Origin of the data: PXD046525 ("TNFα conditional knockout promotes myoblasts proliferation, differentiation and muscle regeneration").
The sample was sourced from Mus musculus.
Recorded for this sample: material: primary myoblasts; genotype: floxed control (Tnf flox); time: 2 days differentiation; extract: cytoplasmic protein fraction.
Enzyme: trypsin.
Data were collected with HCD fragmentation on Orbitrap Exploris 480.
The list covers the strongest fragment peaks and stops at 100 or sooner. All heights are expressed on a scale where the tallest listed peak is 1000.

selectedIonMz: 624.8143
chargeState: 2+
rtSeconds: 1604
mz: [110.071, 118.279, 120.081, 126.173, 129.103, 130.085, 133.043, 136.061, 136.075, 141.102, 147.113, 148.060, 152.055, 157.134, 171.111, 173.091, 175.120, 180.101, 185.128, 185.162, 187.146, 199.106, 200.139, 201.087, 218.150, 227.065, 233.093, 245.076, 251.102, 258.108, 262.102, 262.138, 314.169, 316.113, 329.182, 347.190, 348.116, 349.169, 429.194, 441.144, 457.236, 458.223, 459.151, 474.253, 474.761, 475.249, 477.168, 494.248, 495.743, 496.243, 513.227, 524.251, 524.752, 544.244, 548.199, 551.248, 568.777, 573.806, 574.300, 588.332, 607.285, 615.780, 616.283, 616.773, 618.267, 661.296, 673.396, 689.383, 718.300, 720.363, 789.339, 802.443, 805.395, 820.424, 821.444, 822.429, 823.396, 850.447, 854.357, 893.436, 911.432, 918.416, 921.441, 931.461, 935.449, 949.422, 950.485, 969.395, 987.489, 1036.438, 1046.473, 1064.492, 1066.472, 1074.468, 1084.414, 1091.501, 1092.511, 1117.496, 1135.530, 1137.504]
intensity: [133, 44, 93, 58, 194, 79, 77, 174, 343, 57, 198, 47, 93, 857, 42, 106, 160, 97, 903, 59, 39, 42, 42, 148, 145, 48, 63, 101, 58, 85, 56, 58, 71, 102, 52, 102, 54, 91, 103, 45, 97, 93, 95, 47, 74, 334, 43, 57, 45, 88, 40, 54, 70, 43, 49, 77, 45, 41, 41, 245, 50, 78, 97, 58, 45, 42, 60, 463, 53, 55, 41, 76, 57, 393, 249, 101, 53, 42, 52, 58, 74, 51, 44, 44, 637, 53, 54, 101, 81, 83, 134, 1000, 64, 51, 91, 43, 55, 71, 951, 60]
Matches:
  IAEDMTIQEAK [99%]
Calculated mass: 1247.6068 Da
Matched intensity: 61%
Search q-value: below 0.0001
From protein: Tumor necrosis factor receptor superfamily member 6 (Fas, P25446)
Protein positions: 228-238
Measured neutral mass: 1247.614 Da
Peak annotations: [(147.113, "y1"), (218.150, "y2"), (347.190, "y3"), (475.249, "y4"), (588.332, "y5"), (689.383, "y6"), (820.424, "y7"), (935.449, "y8"), (1064.492, "y9"), (1135.530, "y10"), (185.128, "b2"), (314.169, "b3"), (429.194, "b4"), (661.296, "b6"), (129.103, "y1-H2O"), (130.085, "y1-NH3"), (200.139, "y2-H2O"), (329.182, "y3-H2O"), (457.236, "y4-H2O"), (458.223, "y4-NH3"), (918.416, "y8-NH3"), (1046.473, "y9-H2O"), (157.134, "a2"), (173.091, "internal AE-CO"), (201.087, "internal AE"), (227.065, "internal ED-H2O"), (245.076, "internal ED"), (258.108, "internal QE"), (316.113, "internal AED"), (477.168, "internal EDMT")]